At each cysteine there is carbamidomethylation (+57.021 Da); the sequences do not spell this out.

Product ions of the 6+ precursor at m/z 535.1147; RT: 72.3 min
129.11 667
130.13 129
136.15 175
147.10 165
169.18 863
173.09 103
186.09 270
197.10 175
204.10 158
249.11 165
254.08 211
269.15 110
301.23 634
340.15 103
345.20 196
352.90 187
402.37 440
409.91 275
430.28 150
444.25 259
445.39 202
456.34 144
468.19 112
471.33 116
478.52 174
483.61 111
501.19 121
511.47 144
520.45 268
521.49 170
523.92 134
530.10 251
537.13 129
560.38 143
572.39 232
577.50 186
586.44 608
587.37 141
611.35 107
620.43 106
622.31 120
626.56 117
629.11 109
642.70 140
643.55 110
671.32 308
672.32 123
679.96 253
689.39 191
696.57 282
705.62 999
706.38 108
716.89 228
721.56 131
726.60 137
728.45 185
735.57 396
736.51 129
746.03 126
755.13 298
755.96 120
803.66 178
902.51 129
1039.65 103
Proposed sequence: KTDVKPGNAMELGQMPVGTIVHNVEMKPGK
Estimated confidence: 99%
Mods: none
Formula: C138H233N39O42S3
Theoretical neutral mass: 3204.6457 Da
Precursor mass error: -0.4 ppm
Intensity explained: 45%
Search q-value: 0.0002
Explained peaks: {"y1-H2O": 129.11, "y1": 147.10, "b3 2+": 173.09, "y2": 204.10, "y3": 301.23, "b3": 345.20, "b4": 444.25, "b9 2+": 456.34, "y9 2+": 520.45, "y5": 560.38, "b5": 572.39, "b11 2+": 586.44, "y11 2+": 626.56, "b13 2+": 671.32, "y6": 689.39, "y13 2+": 705.62, "b14 2+": 735.57, "y14 2+": 755.13, "y15 2+": 803.66, "y8": 902.51, "y9": 1039.65}

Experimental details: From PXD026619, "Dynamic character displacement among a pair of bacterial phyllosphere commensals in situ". Organisms in this study: Rhizobium sp. Leaf68 and Sphingomonas sp. Leaf257. Digested with trypsin. Instrument: Orbitrap Fusion (fragmentation by HCD). Fragment masses are of low resolution, good to about 0.5 m/z.